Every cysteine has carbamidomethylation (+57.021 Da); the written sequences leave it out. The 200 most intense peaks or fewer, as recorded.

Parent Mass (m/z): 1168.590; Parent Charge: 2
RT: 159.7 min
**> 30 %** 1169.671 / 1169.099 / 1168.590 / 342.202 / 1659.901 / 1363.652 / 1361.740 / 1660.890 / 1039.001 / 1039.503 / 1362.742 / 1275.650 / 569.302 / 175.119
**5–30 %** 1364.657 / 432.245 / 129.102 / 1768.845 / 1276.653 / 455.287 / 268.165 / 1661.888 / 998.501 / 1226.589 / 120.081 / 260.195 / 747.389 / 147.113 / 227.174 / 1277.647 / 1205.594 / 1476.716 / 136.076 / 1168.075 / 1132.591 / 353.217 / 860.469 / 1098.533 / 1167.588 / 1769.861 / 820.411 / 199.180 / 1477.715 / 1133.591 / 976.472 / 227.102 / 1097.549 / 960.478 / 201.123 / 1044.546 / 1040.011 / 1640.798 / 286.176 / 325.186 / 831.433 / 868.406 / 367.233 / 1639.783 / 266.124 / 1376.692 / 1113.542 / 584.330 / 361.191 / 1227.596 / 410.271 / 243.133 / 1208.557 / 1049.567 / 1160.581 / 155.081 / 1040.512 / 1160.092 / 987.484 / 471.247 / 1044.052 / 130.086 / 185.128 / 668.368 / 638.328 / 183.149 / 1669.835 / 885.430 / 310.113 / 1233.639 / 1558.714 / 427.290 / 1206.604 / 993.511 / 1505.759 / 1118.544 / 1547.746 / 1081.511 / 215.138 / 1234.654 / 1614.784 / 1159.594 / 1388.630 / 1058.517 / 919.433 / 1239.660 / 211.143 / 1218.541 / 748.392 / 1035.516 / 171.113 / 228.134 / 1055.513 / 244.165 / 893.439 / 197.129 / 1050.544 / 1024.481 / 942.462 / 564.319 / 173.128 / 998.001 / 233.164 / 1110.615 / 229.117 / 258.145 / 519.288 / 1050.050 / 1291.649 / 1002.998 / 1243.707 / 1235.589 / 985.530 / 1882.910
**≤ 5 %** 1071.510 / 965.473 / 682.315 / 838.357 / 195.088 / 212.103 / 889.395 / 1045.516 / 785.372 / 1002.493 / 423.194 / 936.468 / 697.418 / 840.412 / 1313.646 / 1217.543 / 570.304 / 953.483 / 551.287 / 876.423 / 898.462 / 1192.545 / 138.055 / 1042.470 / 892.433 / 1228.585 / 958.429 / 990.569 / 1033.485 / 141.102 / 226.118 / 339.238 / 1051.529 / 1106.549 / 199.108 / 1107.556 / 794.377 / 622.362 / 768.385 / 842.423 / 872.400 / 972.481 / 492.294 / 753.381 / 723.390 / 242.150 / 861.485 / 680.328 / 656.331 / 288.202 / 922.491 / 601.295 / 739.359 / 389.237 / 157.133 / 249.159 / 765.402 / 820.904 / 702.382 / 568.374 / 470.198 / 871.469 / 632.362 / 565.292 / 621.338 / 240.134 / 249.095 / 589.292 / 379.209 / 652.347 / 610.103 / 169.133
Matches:
1. ILDILEYIHEHEYVHGDIK, 0.99
Monoisotopic mass: 2335.1848 Da
Bond coverage: 16 of 18
Taxon: Homo sapiens
Residues the ladder does not order: G16-D17
Peak assignments: 129.10 -> y1-H2O, 130.09 -> y1-NH3, 136.08 -> imm. Y, 147.11 -> y1, 195.09 -> int HG, 199.18 -> a2, 201.12 -> int LD-CO, 215.14 -> int LE-CO, 227.17 -> b2, 229.12 -> int LD, 243.13 -> int LE, 260.20 -> y2, 310.11 -> int HGD, 342.20 -> b3, 427.29 -> a4, 432.25 -> y4, 455.29 -> b4, 471.25 -> int DILE, 551.29 -> y5-H2O, 568.37 -> b5, 569.30 -> y5, 570.30 -> y5 isotope, 668.37 -> y6, 682.32 -> y11^2, 697.42 -> b6, 753.38 -> b12^2, 831.43 -> y7, 860.47 -> b7, 942.46 -> y8-H2O, 960.48 -> y8, 972.48 -> b16-H2O^2, 998.00 -> y16^2, 1039.00 -> b17^2, 1039.50 -> b17^2 isotope, 1040.01 -> b17^2 2nd isotope, 1040.51 -> b17^2 3rd isotope, 1055.51 -> y17^2, 1097.55 -> y9, 1110.62 -> b9, 1159.59 -> prec-H2O^2, 1160.09 -> prec-NH3^2, 1168.59 -> prec^2, 1169.10 -> prec^2 isotope, 1208.56 -> y10-H2O, 1226.59 -> y10, 1227.60 -> y10 isotope, 1239.66 -> b10, 1363.65 -> y11, 1364.66 -> y11 isotope, 1476.72 -> y12, 1477.72 -> y12 isotope, 1505.76 -> b12, 1639.78 -> y13, 1640.80 -> y13 isotope, 1768.85 -> y14, 1769.86 -> y14 isotope

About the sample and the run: The analysed material came from Homo sapiens. Recorded for this sample: run type: fraction series; strain: HEK293; material: cells; dose: 250 µg peptide; fraction: 03. Peptides were produced with trypsin as the protease. Spectra were acquired by HCD fragmentation.